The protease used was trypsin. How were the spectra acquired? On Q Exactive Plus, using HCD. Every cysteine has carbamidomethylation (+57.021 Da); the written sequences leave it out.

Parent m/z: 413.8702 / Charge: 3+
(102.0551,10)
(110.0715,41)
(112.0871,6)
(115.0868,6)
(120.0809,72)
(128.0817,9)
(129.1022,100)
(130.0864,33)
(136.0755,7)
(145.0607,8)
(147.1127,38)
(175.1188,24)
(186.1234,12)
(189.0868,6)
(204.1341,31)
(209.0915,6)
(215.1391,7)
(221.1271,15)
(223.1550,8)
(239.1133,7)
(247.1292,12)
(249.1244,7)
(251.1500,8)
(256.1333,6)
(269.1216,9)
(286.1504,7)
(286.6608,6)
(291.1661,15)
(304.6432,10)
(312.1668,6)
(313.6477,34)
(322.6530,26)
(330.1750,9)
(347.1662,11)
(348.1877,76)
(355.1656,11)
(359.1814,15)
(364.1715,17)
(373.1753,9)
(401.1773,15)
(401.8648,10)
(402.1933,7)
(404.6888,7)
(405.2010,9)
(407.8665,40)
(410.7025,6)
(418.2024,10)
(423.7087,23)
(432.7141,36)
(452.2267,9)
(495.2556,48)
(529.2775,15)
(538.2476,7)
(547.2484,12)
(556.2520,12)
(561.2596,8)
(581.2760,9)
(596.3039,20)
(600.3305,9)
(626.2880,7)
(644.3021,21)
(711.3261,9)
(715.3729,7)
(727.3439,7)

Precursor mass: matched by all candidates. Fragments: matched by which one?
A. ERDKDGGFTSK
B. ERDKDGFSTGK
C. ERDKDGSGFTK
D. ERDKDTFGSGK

D
In terms of matched b and y ions, the counts are 9 for A, 10 for B, 9 for C and 14 for D.

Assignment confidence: secure
Peak assignments:
129.1022 y1-18
348.1877 y4
120.0809 immonium F
495.2556 y5
407.8665 p-18(3+)
147.1127 y1
313.6477 b5-18(2+)
130.0864 y1-17
204.1341 y2
322.6530 b5(2+)
644.3021 b5
596.3039 y6
364.1715 b6-18(2+)
291.1661 y3
221.1271 TF-28 internal
529.2775 b4
401.1773 b3
547.2484 b10(2+)
186.1234 y2-18
347.1662 y7-18(2+)
102.0551 a1
330.1750 y4-18
711.3261 y7
373.1753 b6(2+)
269.1216 b2-17
145.0607 GS internal
249.1244 TF internal
538.2476 b10-18(2+)
626.2880 b5-18
286.1504 b2
112.0871 immonium R-17
256.1333 b4-18(2+)